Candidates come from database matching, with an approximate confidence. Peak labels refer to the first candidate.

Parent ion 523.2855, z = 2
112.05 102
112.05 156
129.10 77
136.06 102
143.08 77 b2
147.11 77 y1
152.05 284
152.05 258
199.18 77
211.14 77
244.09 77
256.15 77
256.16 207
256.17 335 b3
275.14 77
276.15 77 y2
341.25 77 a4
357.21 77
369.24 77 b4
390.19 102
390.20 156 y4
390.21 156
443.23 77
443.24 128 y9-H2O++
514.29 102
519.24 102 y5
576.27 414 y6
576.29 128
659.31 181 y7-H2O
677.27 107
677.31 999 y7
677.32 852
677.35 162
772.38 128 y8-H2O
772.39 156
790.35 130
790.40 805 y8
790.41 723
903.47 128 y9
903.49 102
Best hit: AAILTGEGGEK 99%
Explained intensity: 46%
Cleavages seen: 8 of 10
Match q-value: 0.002
Neutral mass: 1044.556 Da
Residues whose order the peaks leave open: none

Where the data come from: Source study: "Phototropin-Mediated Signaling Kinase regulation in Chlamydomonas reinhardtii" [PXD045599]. Biological source: Chlamydomonas reinhardtii. The protease here was trypsin. Recorded on TripleTOF 5600.